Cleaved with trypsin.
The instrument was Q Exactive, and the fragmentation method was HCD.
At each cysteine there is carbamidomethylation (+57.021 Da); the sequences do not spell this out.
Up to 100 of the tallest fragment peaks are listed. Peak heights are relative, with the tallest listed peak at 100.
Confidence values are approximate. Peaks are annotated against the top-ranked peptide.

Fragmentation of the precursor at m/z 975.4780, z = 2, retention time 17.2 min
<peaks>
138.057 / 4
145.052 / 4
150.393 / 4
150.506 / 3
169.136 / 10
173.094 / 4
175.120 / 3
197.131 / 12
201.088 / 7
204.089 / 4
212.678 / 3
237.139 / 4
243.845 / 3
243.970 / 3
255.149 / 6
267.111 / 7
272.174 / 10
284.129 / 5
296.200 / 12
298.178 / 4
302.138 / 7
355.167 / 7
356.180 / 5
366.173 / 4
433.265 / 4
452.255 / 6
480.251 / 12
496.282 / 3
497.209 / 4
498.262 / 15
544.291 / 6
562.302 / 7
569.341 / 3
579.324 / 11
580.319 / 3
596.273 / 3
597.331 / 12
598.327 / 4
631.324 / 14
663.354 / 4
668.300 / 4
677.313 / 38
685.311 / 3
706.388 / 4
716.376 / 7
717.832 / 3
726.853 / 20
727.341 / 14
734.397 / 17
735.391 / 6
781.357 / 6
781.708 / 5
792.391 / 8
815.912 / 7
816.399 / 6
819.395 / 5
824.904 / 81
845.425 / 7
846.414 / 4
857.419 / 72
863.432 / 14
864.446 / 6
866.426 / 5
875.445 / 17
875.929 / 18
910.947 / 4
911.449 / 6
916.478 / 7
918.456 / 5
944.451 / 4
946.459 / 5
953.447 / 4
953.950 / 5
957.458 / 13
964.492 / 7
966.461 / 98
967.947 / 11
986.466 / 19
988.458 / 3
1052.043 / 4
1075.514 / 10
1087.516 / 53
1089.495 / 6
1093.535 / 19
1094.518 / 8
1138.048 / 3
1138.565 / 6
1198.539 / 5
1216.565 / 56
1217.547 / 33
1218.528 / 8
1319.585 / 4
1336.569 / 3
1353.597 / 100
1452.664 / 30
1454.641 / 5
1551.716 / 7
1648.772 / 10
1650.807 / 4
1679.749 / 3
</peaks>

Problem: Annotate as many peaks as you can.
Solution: 175.120 -> y1, 272.174 -> y2, 544.291 -> y5, 631.324 -> y6, 857.419 -> y8, 986.466 -> y9, 1087.516 -> y10, 1216.565 -> y11, 1353.597 -> y12, 677.313 -> y12 2+, 1452.664 -> y13, 726.853 -> y13 2+, 1551.716 -> y14, 1648.772 -> y15, 824.904 -> y15 2+, 875.445 -> y16 2+, 910.947 -> y17 2+, 201.088 -> b2, 302.138 -> b3, 498.262 -> b5, 597.331 -> b6, 734.397 -> b7, 863.432 -> b8, 964.492 -> b9, 1093.535 -> b10, 255.149 -> y2-NH3, 1198.539 -> y11-H2O, 1336.569 -> y12-NH3, 668.300 -> y12-H2O 2+, 717.832 -> y13-H2O 2+, 815.912 -> y15-H2O 2+, 816.399 -> y15-NH3 2+, 866.426 -> y16-H2O 2+, 284.129 -> b3-H2O, 480.251 -> b5-H2O, 579.324 -> b6-H2O, 716.376 -> b7-H2O, 845.425 -> b8-H2O, 946.459 -> b9-H2O, 1075.514 -> b10-H2O, 173.094 -> a2, 966.461 -> precursor-H2O 2+, 169.136 -> int. PV-CO, 197.131 -> int. PV, 237.139 -> int. VH, 267.111 -> int. HE, 296.200 -> int. PVV, 298.178 -> int. TPV, 562.302 -> int. PVVHE, 663.354 -> int. PVVHET, 911.449 -> y17 2+ isotope

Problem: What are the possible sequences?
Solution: EATPVVHETEPESGSQPR, 0.99

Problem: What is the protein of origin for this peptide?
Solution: Protein PRRC2C (PRRC2C, Q9Y520), residues 639 to 656.

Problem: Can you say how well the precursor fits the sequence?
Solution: The m/z should be 975.4636 in theory, so the error is +14.8 ppm.

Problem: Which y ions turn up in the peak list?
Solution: y1, y2, y5, y6, y8, y9, y10, y11, y12, y13, y14, y15, y16 and y17.

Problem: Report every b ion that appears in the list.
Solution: b2, b3, b5, b6, b7, b8, b9 and b10.